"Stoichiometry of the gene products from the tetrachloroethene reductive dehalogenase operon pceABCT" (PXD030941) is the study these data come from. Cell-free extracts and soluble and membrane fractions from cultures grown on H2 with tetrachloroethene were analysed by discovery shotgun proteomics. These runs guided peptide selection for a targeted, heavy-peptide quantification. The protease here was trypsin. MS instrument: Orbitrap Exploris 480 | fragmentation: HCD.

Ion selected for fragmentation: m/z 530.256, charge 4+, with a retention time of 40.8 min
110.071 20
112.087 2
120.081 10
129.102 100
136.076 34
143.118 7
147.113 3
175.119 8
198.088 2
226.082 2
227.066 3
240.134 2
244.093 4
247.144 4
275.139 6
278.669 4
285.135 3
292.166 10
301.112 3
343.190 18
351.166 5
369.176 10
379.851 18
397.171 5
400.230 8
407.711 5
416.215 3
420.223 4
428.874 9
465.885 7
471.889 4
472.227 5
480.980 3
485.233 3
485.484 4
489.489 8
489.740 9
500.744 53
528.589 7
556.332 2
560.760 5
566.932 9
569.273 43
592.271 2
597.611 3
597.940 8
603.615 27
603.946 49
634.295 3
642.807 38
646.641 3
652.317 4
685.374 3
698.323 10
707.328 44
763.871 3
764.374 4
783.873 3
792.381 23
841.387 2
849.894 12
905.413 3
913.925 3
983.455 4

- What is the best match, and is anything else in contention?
  1. YKQDGIEFHGEEERPQR | confident

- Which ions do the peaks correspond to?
  y_1 = 175.119; y_3 = 400.230; y_4 = 556.332; y_4(2+) = 278.669; y_5 = 685.374; y_5(2+) = 343.190; y_6(2+) = 407.711; y_8(2+) = 500.744; y_9(2+) = 569.273; y_9(3+) = 379.851; y_10(2+) = 642.807; y_10(3+) = 428.874; y_11(2+) = 707.328; y_11(3+) = 471.889; y_12(2+) = 763.871; y_13(2+) = 792.381; y_13(3+) = 528.589; y_14(2+) = 849.894; y_14(3+) = 566.932; y_15(2+) = 913.925; y_16(3+) = 652.317; y_16(4+) = 489.489; b_2 = 292.166; b_3 = 420.223; b_5 = 592.271; y_8-NH3 = 983.455; y_9-NH3(2+) = 560.760; y_10-NH3(2+) = 634.295; y_11-H2O(2+) = 698.323; y_13-NH3(2+) = 783.873; y_14-NH3(2+) = 841.387; y_15-NH3(2+) = 905.413; b_2-NH3 = 275.139; internal QD = 244.093; internal FH = 285.135; internal QDG = 301.112; imm H = 110.071; imm R-NH3 = 112.087; imm F = 120.081; imm Y = 136.076; y_11(3+) iso1 = 472.227; y_16(4+) iso1 = 489.740; y_12(2+) iso1 = 764.374